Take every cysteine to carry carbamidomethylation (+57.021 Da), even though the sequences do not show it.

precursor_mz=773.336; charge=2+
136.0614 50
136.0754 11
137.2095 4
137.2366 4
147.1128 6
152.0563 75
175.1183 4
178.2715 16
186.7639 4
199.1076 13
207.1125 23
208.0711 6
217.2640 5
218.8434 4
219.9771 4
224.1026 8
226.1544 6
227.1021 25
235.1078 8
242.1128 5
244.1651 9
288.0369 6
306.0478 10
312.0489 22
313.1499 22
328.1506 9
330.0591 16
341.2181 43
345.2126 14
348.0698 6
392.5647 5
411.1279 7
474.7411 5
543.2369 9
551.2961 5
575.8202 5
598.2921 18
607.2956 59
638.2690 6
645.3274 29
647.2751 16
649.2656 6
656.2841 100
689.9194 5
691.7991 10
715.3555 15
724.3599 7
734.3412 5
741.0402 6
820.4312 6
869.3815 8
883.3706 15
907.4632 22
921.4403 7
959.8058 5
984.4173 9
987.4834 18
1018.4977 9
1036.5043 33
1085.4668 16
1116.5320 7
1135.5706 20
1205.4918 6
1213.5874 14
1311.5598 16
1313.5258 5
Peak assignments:
147.11	y1 +K
345.21	y3 +PT
649.27	y5 +HS(ph)
883.37	y7 +SF
984.42	y8 +T
1085.47	y9 +T
543.24	y9 2+
1311.56	y11 +PE
656.28	y11 2+
691.80	y12 2+ +A
235.11	b2 +YA
551.30	y5-H3PO4
987.48	y9-H3PO4
1116.53	y10-H3PO4
1213.59	y11-H3PO4
607.30	y11-H3PO4 2+
647.28	y11-H2O 2+
207.11	a2
328.15	int(PET)
136.08	immonium Y
Best candidate: YAPETTSFHS(ph)PTK
Match confidence: probable
Calculated monoisotopic mass: 1544.6548 Da
Observed mass: 1544.657 Da

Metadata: The study's record names Saccharomyces cerevisiae and Homo sapiens. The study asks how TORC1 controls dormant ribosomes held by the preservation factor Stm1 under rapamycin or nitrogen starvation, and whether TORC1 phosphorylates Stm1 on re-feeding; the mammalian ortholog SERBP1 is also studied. Conditions of this sample: extract: phosphopeptides (Fe(III)-IMAC enrichment). Note that the instrument was Orbitrap Fusion Lumos.